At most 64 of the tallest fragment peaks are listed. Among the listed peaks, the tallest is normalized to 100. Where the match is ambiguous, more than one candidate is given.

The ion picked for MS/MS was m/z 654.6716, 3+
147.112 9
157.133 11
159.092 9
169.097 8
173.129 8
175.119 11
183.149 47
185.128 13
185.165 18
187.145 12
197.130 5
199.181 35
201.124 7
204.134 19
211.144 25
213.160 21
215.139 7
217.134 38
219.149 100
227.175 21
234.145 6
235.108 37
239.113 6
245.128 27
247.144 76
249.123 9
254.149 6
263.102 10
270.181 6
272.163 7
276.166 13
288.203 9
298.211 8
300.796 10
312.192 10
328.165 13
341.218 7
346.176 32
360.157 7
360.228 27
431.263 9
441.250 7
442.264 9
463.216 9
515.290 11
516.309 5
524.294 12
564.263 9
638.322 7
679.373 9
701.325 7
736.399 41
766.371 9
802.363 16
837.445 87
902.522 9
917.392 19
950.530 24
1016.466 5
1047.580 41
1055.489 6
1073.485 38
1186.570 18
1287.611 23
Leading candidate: FVLAPFTLGVDTHTSGDGK
Estimated confidence: 0.99
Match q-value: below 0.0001; Source protein: Apolipoprotein B-100 (Apob, Q7TMA5); Location: 1867-1885; Organism: Rattus norvegicus; Precursor neutral mass: 1960.993 Da; Order taken from the database: F1-V2, P5-F6, S15-D17
Assignments: 147.112 -> y1, 204.134 -> y2, 219.149 -> a2, 247.144 -> b2, 270.181 -> internal LGV, 328.165 -> internal PFT-H2O, 346.176 -> internal PFT, 360.228 -> b3, 431.263 -> b4, 463.216 -> y5, 564.263 -> y6, 701.325 -> y7, 766.371 -> y15 2+, 802.363 -> y8, 917.392 -> y9, 1016.466 -> y10, 1055.489 -> y11-H2O, 1073.485 -> y11, 1186.570 -> y12, 1287.611 -> y13
Likely co-fragmented peptide: DFPLTGYVELR (2+), giving 175.119 -> y1, 263.102 -> b2, 288.203 -> y2, 360.157 -> b3, 516.309 -> y4, 679.373 -> y5, 736.399 -> y6, 837.445 -> y7, 950.530 -> y8, 1047.580 -> y9

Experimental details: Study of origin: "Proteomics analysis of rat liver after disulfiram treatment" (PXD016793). The sample under study is from Rattus norvegicus. Experimental condition: strain: Sprague-Dawley; material: liver; treatment: disulfiram; dose: 100 mg/kg body weight; medium: standard diet; time: 12 weeks. Proteins were digested with trypsin. Acquisition: HCD on Q Exactive.